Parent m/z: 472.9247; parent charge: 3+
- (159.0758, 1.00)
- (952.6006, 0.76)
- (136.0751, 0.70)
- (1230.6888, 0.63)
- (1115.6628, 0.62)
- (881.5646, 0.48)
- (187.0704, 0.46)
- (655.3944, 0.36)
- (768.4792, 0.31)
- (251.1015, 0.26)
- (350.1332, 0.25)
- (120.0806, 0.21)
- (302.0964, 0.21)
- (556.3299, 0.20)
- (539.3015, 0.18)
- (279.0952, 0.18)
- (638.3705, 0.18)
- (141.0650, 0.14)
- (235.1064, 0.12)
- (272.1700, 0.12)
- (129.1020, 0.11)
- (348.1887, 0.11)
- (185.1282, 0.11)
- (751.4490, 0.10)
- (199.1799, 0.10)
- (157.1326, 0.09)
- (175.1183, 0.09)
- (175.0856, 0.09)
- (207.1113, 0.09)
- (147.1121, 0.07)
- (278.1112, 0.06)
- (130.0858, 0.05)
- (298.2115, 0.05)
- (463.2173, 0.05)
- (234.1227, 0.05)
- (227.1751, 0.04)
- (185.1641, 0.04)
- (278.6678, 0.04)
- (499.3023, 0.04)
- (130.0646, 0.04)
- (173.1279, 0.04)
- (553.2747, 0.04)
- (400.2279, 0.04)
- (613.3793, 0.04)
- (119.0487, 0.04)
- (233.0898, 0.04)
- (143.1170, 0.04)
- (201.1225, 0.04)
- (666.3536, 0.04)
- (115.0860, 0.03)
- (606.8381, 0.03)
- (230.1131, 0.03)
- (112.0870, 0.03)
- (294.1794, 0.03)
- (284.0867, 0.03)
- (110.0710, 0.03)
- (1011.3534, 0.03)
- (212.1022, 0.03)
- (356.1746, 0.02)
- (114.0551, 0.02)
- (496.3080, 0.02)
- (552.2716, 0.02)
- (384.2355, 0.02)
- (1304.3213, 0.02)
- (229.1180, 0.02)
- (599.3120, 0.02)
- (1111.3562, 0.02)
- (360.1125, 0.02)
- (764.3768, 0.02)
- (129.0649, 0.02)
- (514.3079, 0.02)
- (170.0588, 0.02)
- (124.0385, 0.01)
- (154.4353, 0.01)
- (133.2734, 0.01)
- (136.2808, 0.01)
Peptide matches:
#1 DADYALLVGARPR: 0.99
Modifications: none
Calculated monoisotopic mass: 1415.7521 Da
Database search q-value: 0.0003
Annotation:
159.0758  a2+
952.6006  y9+
136.0751  Imm-Y
1230.6888  y11+
1115.6628  y10+
881.5646  y8+
187.0704  b2+
655.3944  y6+
768.4792  y7+
251.1015  internal DY-CO
350.1332  internal ADY
302.0964  b3+
556.3299  y5+
539.3015  y5-NH3+
279.0952  internal DY
638.3705  y6-NH3+
235.1064  internal YA
272.1700  y2+
348.1887  internal YAL
185.1282  internal AL
751.4490  y7-NH3+
199.1799  internal LL-CO
157.1326  internal AL-CO
175.1183  y1+
207.1113  internal YA-CO
298.2115  internal ALL
463.2173  internal DYAL
227.1751  internal LL
278.6678  y5++
499.3023  y4+
606.8381  y11-H2O++
112.0870  Imm-R-NH3
284.0867  b3-H2O+
384.2355  internal VGAR
129.0649  internal GA

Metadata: Digestion was done with trypsin. Spectra from Q Exactive. Fragments with a clear isotope pattern were recalculated as singly charged ions.